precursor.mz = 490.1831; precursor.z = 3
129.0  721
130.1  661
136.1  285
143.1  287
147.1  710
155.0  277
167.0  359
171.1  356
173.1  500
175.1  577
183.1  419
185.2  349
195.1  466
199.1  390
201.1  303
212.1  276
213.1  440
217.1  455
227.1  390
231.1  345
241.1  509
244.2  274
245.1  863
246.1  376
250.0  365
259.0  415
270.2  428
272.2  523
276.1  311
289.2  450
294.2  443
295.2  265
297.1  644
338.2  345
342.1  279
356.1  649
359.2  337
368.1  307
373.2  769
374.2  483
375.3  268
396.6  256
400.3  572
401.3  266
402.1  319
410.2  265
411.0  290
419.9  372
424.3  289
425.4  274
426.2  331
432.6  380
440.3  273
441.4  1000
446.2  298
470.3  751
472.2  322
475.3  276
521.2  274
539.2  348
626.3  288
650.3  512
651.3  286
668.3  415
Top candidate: EEDEEAES[+79.9663]PPEK
Certainty: confident, 99%
Alternative assignments: none found
Modified residues: phosphorylation on S8; Precursor mass error: -1.1 ppm; Intensity explained: 13%; Protein match: Nuclear ubiquitous casein and cyclin-dependent kinase substrate 1 (Nucks1, Q80XU3); Protein positions: 207-218; Organism: Mus musculus; Residues the ladder does not order: D3-S8
Identified fragments:
- y1, 147.1
- y2, 276.1
- y3, 373.2
- y4, 470.3
- b2, 259.0
- y7-H2O++, 410.2
- a2, 231.1

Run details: organism=Mus musculus. Measurements were performed with Orbitrap Fusion Lumos as the instrument. Fragments were measured at unit resolution, so match them within 0.5 m/z.